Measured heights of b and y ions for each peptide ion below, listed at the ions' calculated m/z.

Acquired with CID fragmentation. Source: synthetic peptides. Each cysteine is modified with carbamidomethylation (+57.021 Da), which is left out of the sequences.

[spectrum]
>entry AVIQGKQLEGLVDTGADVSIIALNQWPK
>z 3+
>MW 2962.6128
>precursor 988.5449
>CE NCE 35
ProductMz Abundance     label
  412.255        30        b4
  428.737        30     y7 2+
  430.245       330        y3
  469.277        30        b5
  485.279        20     y8 2+
  512.793        30    b10 2+
  541.821        70     y9 2+
  558.303       120        y4
  569.335        60    b11 2+
  597.372        50        b6
  618.869        30    b12 2+
  672.346       750        y5
  676.383        50    b13 2+
  692.385        20    y12 2+
  725.430        50        b7
  726.906       100    b14 2+
  727.904        70    y13 2+
  755.417        30    b15 2+
  756.414        50    y14 2+
  785.430       590        y6
  790.936        80    b16 2+
  806.938        80    y15 2+
  838.515       160        b8
  848.449       270    b17 2+
  856.468       730        y7
  864.452        60    y16 2+
  897.983       470    b18 2+
  913.986       110    y17 2+
  941.499       150    b19 2+
  967.557       370        b9
  969.552       840        y8
  970.528       690    y18 2+
  999.039        90    y19 2+
 1024.579       130       b10
 1054.583       370    b21 2+
 1063.560        50    y20 2+
 1082.636       280        y9
 1090.102       650    b22 2+
 1120.102        80    y21 2+
 1137.663       420       b11
 1146.644       650    b23 2+
 1169.668       490       y10
 1184.131       270    y22 2+
 1203.666       180    b24 2+
 1236.731       230       b12
 1248.179        80    y23 2+
 1267.695      1000    b25 2+
 1268.736       770       y11
 1276.690        60    y24 2+
 1340.719        60    y25 2+
 1351.758       300       b13
 1360.734       880    b26 2+
 1383.763       110       y12
 1397.261        20    y26 2+
 1409.261        60    b27 2+
 1452.806        80       b14
 1454.800        80       y13
 1509.827        20       b15
 1511.822        30       y14
 1580.864        10       b16
 1695.891        10       b17
 1794.960        30       b18
 1826.965        20       y17
 1997.070        10       y19

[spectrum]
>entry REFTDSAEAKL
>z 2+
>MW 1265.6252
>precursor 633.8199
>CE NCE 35
ProductMz Abundance     label
  260.197       100        y2
  286.151        10        b2
  331.234       190        y3
  433.219        20        b3
  460.277        20        y4
  468.707        40     b8 2+
  504.225        20     b9 2+
  531.314        10        y5
  534.267        30        b4
  568.273        40    b10 2+
  618.346       220        y6
  649.294       360        b5
  736.326        60        b6
  807.363       170        b7
  936.406       760        b8
  981.489        10        y9
 1007.443      1000        b9
 1110.531        10       y10
 1135.538        30       b10

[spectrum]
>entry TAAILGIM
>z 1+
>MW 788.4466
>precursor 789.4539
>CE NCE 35
ProductMz Abundance     label
  357.213        40        b4
  433.248        70        y4
  470.297       120        b5
  527.319       350        b6
  546.332        30        y5
  617.369        30        y6
  640.403      1000        b7